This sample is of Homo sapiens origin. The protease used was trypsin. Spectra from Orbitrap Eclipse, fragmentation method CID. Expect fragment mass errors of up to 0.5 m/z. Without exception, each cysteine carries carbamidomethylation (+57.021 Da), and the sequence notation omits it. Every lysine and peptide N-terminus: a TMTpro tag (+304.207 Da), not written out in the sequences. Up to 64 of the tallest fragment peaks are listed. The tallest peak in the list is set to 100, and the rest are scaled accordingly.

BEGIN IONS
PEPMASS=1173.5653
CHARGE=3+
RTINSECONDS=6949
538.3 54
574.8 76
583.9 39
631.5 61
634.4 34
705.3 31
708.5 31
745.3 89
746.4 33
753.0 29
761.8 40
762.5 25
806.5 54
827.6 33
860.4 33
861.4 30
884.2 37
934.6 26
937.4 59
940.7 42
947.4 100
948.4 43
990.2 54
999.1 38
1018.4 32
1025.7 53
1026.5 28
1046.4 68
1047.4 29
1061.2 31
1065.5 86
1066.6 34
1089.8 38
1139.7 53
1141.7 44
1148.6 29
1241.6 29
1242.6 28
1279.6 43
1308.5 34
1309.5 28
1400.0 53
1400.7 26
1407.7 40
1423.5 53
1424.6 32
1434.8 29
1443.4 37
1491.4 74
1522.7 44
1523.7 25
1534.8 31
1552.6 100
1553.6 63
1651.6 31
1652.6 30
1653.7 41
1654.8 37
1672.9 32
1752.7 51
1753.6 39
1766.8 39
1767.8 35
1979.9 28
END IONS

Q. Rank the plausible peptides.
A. TLDATMQTLQDMLTVEDFDVSDAFQHSR
Confidence: very strong, 99%

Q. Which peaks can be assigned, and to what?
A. 634.4 -> b3 | 705.3 -> b4 | 745.3 -> y6 | 746.4 -> y6 13C | 806.5 -> b5 | 860.4 -> y7 | 934.6 -> b14^2 | 937.4 -> b6 | 947.4 -> y8 | 948.4 -> y8 13C | 999.1 -> y17^2 | 1046.4 -> y9 | 1047.4 -> y9 13C | 1065.5 -> b7 | 1066.6 -> b7 13C | 1148.6 -> b8-18 | 1279.6 -> b9 | 1308.5 -> y11 | 1309.5 -> y11 13C | 1407.7 -> b10 or y24^2 | 1423.5 -> y12 | 1424.6 -> y12 13C | 1434.8 -> y25-17^2 | 1443.4 -> y25^2 | 1522.7 -> b11 | 1523.7 -> b11 13C | 1552.6 -> y13 | 1553.6 -> y13 13C | 1651.6 -> y14 | 1652.6 -> y14 13C | 1653.7 -> b12 | 1654.8 -> b12 13C | 1672.9 -> b27^2 | 1752.7 -> y15 | 1753.6 -> y15 13C | 1766.8 -> b13 | 1767.8 -> b13 13C | 1979.9 -> y17-17

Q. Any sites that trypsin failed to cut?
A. No.

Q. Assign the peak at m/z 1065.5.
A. The ion observed at m/z 1065.5 is b7. It represents the first 7 residues (TLDATMQ), charge 1+.

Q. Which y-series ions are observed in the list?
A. y6, y7, y8, y9, y11, y12, y13, y14, y15, y17 and y25.